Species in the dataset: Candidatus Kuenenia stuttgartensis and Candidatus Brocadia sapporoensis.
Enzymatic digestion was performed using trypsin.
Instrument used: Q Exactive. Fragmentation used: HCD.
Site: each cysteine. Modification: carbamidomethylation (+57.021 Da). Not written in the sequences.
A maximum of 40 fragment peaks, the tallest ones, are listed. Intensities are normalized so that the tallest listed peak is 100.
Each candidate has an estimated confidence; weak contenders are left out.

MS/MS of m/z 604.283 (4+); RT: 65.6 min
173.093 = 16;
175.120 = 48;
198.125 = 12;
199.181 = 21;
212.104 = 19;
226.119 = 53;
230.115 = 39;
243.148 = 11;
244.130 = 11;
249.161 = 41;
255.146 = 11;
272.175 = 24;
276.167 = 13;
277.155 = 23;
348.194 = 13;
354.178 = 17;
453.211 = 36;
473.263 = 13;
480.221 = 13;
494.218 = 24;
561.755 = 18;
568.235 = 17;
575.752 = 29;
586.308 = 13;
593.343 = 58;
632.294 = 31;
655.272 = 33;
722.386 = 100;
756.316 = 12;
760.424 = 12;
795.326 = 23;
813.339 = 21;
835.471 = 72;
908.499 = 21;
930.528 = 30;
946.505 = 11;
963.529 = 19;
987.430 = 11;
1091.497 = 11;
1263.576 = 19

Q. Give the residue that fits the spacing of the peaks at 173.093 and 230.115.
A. Peak-to-peak difference 57.022; matches glycine (G), residue mass 57.021.

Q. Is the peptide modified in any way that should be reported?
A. The answer is no.

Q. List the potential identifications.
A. ATGSFDRDHYLPQLGTSDYDR (99%)

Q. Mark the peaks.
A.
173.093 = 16 b2;
175.120 = 48 y1;
198.125 = 12 ?;
199.181 = 21 ?;
212.104 = 19 b3-H2O;
226.119 = 53 ?;
230.115 = 39 b3;
243.148 = 11 ?;
244.130 = 11 ?;
249.161 = 41 ?;
255.146 = 11 ?;
272.175 = 24 ?;
276.167 = 13 ?;
277.155 = 23 ?;
348.194 = 13 ?;
354.178 = 17 ?;
453.211 = 36 y3;
473.263 = 13 ?;
480.221 = 13 ?;
494.218 = 24 b9^2;
561.755 = 18 ?;
568.235 = 17 y4;
575.752 = 29 b10^2;
586.308 = 13 ?;
593.343 = 58 ?;
632.294 = 31 b11^2;
655.272 = 33 y5;
722.386 = 100 ?;
756.316 = 12 y6;
760.424 = 12 ?;
795.326 = 23 y7-H2O;
813.339 = 21 y7;
835.471 = 72 ?;
908.499 = 21 ?;
930.528 = 30 ?;
946.505 = 11 ?;
963.529 = 19 ?;
987.430 = 11 b9;
1091.497 = 11 ?;
1263.576 = 19 b11

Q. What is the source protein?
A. S-layer protein (KsCSTR_09970, A0A6G7GLF5, Kuenenia stuttgartiensis), residues 36 to 56.

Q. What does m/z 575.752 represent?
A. m/z 575.752: b10^2, the first 10 residues (ATGSFDRDHY), charge 2+.